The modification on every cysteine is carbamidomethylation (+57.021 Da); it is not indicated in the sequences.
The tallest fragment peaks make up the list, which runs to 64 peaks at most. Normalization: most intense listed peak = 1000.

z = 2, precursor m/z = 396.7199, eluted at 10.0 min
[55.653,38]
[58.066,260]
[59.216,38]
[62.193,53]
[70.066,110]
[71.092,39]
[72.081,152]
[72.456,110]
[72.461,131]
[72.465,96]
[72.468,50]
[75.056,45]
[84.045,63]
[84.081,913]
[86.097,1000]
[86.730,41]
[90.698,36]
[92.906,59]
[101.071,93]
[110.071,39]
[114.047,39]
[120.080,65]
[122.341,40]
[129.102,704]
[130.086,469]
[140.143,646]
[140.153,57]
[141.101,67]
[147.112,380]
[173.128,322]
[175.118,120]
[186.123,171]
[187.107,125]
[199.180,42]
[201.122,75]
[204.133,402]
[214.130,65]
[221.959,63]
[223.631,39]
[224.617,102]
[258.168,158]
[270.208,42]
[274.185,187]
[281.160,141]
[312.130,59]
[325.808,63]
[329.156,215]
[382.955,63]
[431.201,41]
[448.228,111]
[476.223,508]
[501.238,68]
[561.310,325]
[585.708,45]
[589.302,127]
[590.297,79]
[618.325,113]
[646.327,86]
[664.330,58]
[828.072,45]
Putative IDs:
1) GRDFIGK [0.99]
Mods: none; Calculated mass: 791.4290 Da; Precursor mass error: -4.7 ppm; Share of listed intensity explained: 58%; Source protein: NmrA-like family domain-containing protein 1 (NMRAL, A0A0K2GHQ7); Residues: 216-222
Labelled peaks: 84.081 imm K-NH3 | 86.097 imm L/I | 120.080 imm F | 129.102 y1-H2O | 130.086 y1-NH3 | 147.112 y1 | 186.123 y2-H2O | 187.107 y2-NH3 | 204.133 y2 | 214.130 b2 | 312.130 b3-NH3 | 329.156 b3 | 448.228 a4 | 476.223 b4 | 561.310 a5 | 589.302 b5 | 646.327 b6

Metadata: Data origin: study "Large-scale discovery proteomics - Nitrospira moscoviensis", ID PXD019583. Sample source (organism): Nitrospira moscoviensis. The digesting enzyme was trypsin. The mass spectrometer was Q Exactive.